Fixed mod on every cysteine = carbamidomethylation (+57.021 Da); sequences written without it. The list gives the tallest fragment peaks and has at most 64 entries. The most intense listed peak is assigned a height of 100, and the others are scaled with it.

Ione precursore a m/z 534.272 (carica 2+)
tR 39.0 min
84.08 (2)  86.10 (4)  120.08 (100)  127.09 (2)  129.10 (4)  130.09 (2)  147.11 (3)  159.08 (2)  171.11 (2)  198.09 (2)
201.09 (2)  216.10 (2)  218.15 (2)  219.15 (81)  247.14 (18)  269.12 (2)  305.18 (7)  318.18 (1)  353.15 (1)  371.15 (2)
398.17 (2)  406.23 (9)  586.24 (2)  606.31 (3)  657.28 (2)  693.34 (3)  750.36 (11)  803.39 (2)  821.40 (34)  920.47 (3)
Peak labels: [(120.08, "F immonium"), (219.15, "a2"), (821.40, "y9"), (247.14, "b2"), (750.36, "y8"), (406.23, "y4"), (305.18, "y3"), (129.10, "y1-H2O"), (606.31, "y6"), (693.34, "y7"), (147.11, "y1"), (920.47, "y10"), (803.39, "y9-H2O"), (84.08, "K-NH3 immonium"), (218.15, "y2"), (171.11, "VA internal"), (198.09, "AGS-H2O internal"), (201.09, "AE internal"), (130.09, "y1-NH3"), (216.10, "AGS internal"), (159.08, "SA internal"), (318.18, "b3")]
Match: FVAGSAETSAK (0.99)
PTMs: none | Molecular formula: C46H74N12O17 | Calculated mass: 1066.5295 Da | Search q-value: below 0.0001 | Species: Danio rerio

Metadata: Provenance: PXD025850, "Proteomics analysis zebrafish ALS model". The sample analysed here came from Danio rerio. Sample details: material: whole larvae; time: 6 days post fertilization. Digestion was done with trypsin. These spectra were measured on Q Exactive.